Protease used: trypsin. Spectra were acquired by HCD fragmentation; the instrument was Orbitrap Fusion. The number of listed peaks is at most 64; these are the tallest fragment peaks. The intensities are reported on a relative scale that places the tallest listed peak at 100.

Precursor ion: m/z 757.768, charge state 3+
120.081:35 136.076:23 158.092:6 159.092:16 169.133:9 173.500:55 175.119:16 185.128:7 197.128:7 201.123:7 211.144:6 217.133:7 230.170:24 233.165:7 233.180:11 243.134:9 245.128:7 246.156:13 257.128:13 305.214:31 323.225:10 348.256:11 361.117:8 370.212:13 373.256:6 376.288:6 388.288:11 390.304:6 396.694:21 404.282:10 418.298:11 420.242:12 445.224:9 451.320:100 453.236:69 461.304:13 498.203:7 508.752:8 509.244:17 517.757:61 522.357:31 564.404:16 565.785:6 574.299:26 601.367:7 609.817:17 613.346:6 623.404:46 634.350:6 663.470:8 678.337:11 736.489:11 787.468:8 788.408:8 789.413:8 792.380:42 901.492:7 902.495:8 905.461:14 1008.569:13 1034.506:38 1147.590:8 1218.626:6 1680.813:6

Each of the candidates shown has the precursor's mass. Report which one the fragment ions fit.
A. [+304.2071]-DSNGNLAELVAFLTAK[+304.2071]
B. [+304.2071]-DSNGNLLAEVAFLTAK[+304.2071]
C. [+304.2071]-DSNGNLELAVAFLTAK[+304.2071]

Best fit: C
Matched b and y ions by option: 9 for A, 9 for B and 11 for C.

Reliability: 99%
Ions assigned: 120.081 imm. F, 305.214 whole tag, 420.242 b1, 451.320 y1, 522.357 y2, 623.404 y3, 678.337 b4, 736.489 y4, 792.380 b5, 905.461 b6, 1034.506 b7, 1147.590 b8, 1218.626 b9